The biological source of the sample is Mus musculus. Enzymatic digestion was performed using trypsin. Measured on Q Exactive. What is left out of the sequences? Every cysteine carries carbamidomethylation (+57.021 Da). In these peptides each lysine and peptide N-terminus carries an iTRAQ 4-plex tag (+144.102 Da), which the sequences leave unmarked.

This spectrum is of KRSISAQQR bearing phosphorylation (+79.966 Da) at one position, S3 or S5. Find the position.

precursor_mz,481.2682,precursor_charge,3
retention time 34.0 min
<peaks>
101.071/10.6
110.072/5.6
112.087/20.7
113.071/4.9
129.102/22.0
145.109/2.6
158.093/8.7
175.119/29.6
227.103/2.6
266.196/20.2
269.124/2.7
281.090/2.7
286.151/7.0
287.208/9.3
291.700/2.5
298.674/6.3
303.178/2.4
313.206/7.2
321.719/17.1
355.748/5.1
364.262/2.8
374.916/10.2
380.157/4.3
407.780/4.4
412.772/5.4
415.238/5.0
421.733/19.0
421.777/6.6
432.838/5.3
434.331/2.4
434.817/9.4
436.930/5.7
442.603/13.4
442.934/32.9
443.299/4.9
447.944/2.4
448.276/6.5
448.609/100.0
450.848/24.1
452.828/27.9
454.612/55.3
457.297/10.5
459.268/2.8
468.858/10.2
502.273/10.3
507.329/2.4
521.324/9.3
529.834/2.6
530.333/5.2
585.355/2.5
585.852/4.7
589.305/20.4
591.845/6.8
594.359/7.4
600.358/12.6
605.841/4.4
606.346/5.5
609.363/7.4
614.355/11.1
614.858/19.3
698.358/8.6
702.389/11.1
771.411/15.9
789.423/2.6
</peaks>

It sits on S3: KRS[Phospho]ISAQQR. Judged by y5 at 589.305 and y6 at 702.389, the fit is to S3 and not to S5.

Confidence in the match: 99%
Assignments: 101.071 [imm. Q], 112.087 [imm. R-NH3], 145.109 [tag ion], 158.093 [y1-NH3], 175.119 [y1], 286.151 [y2-NH3], 287.208 [b2 2+], 303.178 [y2], 321.719 [b3-H3PO4 2+], 421.777 [b5-H3PO4 2+], 448.609 [precursor-H3PO4 3+], 457.297 [b6-H3PO4 2+], 502.273 [y4], 521.324 [b7-H3PO4 2+], 585.355 [b8-H3PO4 2+], 589.305 [y5], 702.389 [y6], 771.411 [y7-H3PO4]